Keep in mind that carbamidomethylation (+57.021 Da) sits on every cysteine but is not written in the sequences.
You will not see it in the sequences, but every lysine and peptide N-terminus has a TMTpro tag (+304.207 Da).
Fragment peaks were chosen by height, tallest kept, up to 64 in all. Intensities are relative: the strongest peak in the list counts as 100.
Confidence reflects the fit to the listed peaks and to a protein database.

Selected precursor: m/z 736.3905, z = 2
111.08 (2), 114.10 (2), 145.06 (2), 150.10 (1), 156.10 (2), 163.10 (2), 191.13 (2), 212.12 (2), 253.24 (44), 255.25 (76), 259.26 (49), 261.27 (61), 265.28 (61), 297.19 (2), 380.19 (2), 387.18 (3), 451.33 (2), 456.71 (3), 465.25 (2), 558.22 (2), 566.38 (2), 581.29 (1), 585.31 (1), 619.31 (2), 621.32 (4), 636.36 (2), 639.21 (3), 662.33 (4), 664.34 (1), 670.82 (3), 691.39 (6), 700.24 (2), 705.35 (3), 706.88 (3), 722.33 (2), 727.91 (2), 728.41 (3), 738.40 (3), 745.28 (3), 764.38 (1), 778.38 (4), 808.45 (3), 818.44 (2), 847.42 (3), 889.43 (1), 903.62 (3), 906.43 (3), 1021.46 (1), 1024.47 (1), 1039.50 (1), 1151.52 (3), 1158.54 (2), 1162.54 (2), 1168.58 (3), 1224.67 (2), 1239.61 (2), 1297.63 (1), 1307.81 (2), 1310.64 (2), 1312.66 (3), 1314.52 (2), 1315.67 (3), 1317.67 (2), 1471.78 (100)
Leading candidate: CAQNQDK [very likely, 90%]
PTMs: only the fixed ones
Formula: C48[13C]14H104N14[15N]4O20S
Monoisotopic mass: 1470.7746 Da
Mass error: -5.5 ppm
Backbone bonds with an ion: 5 of 6
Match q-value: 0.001
Source protein: ATP synthase mitochondrial F1 complex assembly factor 1 (Atpaf1, G3GYU5)
Taxon: Cricetulus griseus
Neutral mass: 1470.766 Da
Order not fixed by the main ion series: A2-Q3
Fragment assignments: {"b1": 465.25, "b3": 664.34, "b4": 778.38, "y4": 808.45, "b5": 906.43, "b6": 1021.46, "precursor": 1471.78}

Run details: Species: Cricetulus griseus. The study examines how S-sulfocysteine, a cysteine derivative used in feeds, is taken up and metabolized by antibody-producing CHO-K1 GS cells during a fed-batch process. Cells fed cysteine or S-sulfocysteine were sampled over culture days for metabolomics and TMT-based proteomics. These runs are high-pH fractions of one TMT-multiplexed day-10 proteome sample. Conditions of this sample: run type: fraction series; strain: CHO-K1 GS; material: cells; extract: tryptic peptides, high pH reversed-phase fraction; fraction: fraction 2. The digest was prepared with trypsin. For these measurements the instrument was timsTOF Pro.